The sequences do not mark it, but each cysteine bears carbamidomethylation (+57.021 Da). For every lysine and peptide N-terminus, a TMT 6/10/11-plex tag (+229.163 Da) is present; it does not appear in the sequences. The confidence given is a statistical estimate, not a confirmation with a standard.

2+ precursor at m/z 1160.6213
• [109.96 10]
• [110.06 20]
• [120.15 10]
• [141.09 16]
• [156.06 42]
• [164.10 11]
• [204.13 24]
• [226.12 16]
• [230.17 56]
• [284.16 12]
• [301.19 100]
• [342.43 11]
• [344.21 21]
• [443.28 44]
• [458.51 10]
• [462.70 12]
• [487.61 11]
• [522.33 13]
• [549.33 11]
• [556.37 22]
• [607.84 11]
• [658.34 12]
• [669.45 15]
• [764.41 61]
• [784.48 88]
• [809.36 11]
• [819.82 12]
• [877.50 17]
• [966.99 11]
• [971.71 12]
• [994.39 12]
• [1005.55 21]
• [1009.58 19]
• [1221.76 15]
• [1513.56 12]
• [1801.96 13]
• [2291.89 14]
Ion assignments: 344.21 b1+ | 443.28 b2+ | 556.37 b3+ | 669.45 b4+ | 784.48 b5+ | 1009.58 b7+ | 1221.76 b9+ | 230.17 intact tag
Proposed sequence: NVLLDPQLVPGGGASEM[Oxidation]AVAH - 0.40 or NVLLDPQLVP[Oxidation]GGGASEMAVAH - 0.25 or something else - 0.35

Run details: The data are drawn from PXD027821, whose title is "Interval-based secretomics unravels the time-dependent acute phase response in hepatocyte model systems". Species sampled: Homo sapiens. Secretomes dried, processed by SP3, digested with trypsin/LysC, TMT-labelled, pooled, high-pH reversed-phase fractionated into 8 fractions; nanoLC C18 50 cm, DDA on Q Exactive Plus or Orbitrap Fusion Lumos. Experimental condition: material: secretome (cell culture supernatant). Cleavage enzyme: trypsin.